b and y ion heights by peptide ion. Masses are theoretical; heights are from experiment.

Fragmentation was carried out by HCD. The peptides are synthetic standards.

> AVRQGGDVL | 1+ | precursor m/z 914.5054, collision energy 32
x=327.214 y=22 b3+
x=455.272 y=4 b4+
x=512.294 y=3 b5+
x=684.342 y=100 b7+
x=744.400 y=4 y7+
x=783.411 y=6 b8+

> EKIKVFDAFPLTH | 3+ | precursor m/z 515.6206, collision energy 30
x=156.077 y=38 y1+
x=234.134 y=39 y4++
x=257.124 y=33 y2+
x=307.668 y=11 y5++
x=370.208 y=8 y3+
x=371.229 y=6 b3+
x=467.261 y=100 y4+
x=587.816 y=4 y10++
x=588.327 y=4 b10++
x=598.392 y=2 b5+
x=614.330 y=13 y5+
x=644.358 y=4 y11++
x=644.869 y=5 b11++
x=685.367 y=6 y6+
x=745.461 y=4 b6+
x=800.394 y=6 y7+
x=860.488 y=4 b7+
x=931.525 y=18 b8+
x=947.462 y=2 y8+
x=1078.593 y=6 b9+

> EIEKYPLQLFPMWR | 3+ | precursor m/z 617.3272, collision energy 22
x=243.134 y=4 b2+
x=295.149 y=20 y4++
x=368.684 y=12 y5++
x=380.697 y=1 b6++
x=425.226 y=1 y6++
x=437.239 y=2 b7++
x=489.255 y=4 y7++
x=501.269 y=9 b8++
x=557.811 y=12 b9++
x=589.292 y=100 y4+
x=594.323 y=3 y9++
x=631.345 y=4 b10++
x=663.335 y=2 b5+
x=675.855 y=3 y10++
x=736.360 y=34 y5+
x=739.902 y=4 y11++
x=804.424 y=21 y12++
x=849.444 y=24 y6+
x=873.472 y=5 b7+
x=977.503 y=7 y7+
x=1001.530 y=5 b8+
x=1114.614 y=6 b9+
x=1261.683 y=1 b10+

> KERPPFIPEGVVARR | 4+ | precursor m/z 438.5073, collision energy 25
x=295.175 y=12 y8+++
x=329.211 y=5 y6++
x=434.756 y=100 b7++
x=442.259 y=57 y8++
x=498.628 y=2 y13+++
x=498.801 y=2 y9++
x=541.642 y=29 y14+++

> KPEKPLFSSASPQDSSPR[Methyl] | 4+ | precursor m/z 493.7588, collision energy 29
x=189.135 y=6 y1+
x=226.155 y=2 b2+
x=230.629 y=1 y4++
x=286.187 y=16 y2+
x=355.198 y=5 b3+
x=373.219 y=17 y3+
x=400.698 y=19 y7++
x=420.753 y=2 b7++
x=460.251 y=47 y4+
x=464.269 y=4 b8++
x=483.293 y=1 b4+
x=507.785 y=6 b9++
x=543.303 y=12 b10++
x=575.278 y=100 y5+
x=586.819 y=59 b11++
x=635.346 y=5 b12++
x=693.429 y=1 b6+
x=699.375 y=2 b13++
x=703.337 y=11 y6+
x=756.888 y=1 b14++
x=800.390 y=4 y7+
x=927.530 y=5 b8+
x=1085.599 y=2 b10+
x=1172.631 y=7 b11+

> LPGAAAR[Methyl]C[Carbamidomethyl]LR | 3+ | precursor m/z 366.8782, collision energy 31
x=175.119 y=8 y1+
x=288.203 y=1 y2+
x=345.197 y=1 y5++
x=380.716 y=3 y6++
x=416.235 y=11 y7++
x=444.745 y=100 y8++
x=448.234 y=3 y3+
x=493.272 y=48 y9++
x=618.350 y=1 y4+

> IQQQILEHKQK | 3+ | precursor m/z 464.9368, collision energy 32
x=147.113 y=32 y1+
x=242.150 y=72 b2+
x=270.666 y=17 y4++
x=275.171 y=38 y2+
x=335.188 y=6 y5++
x=370.208 y=19 b3+
x=391.730 y=34 y6++
x=403.266 y=38 y3+
x=448.272 y=21 y7++
x=498.267 y=17 b4+
x=512.301 y=23 y8++
x=540.325 y=81 y4+
x=576.330 y=38 y9++
x=611.351 y=9 b5+
x=623.849 y=17 b10++
x=640.359 y=45 y10++
x=669.368 y=60 y5+
x=782.452 y=100 y6+
x=895.536 y=49 y7+
x=1023.595 y=17 y8+